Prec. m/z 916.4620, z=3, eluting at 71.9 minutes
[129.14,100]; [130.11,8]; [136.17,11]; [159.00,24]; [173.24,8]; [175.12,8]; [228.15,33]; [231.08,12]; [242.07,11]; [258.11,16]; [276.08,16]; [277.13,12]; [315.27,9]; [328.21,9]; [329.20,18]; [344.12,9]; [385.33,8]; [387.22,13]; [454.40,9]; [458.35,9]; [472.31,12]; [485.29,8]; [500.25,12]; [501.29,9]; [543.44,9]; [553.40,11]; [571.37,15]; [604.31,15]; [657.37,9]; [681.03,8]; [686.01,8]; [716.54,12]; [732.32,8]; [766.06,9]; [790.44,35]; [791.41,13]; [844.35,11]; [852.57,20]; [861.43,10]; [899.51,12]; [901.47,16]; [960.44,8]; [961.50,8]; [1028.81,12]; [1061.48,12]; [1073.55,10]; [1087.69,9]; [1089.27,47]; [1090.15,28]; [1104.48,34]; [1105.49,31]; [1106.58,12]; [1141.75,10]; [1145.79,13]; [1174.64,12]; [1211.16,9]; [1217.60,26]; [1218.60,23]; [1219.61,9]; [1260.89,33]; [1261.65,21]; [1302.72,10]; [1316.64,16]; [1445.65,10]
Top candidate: VKTELPDDYIQEVIWQGEAKEEK
Posterior probability: 99%
Mods: none | Intensity explained: 58% | Cleavages seen: 13 of 22 | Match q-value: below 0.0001 | From protein: Zinc finger protein 618 (ZNF618, Q5T7W0) | Neutral mass: 2746.364 Da
Fragment ions: 129.14 y1-H2O, 136.17 imm Y, 159.00 imm W, 228.15 b2, 258.11 y2-H2O, 276.08 y2, 329.20 b3, 387.22 y3-H2O, 458.35 b4, 571.37 b5, 604.31 y5, 716.54 b12^2+, 766.06 b13^2+, 790.44 y7, 791.41 y7 isotope, 844.35 y14^2+, 1061.48 b9, 1089.27 y18^2+, 1104.48 y9, 1145.79 y19^2+, 1174.64 b10, 1217.60 y10, 1218.60 y10 isotope, 1260.89 y21^2+, 1302.72 b11, 1316.64 y11, 1445.65 y12

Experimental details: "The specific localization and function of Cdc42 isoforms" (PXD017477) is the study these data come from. The sample analysed here came from Homo sapiens. Sample conditions: strain: HEK; material: cell lysate; extract: GFP-Trap immunoprecipitation, on-bead trypsin/LysC digest; time: 2 days after transfection. Proteolytic enzyme: trypsin. Data were collected with HCD fragmentation on Orbitrap Fusion. Fragment masses are of low resolution, good to about 0.5 m/z.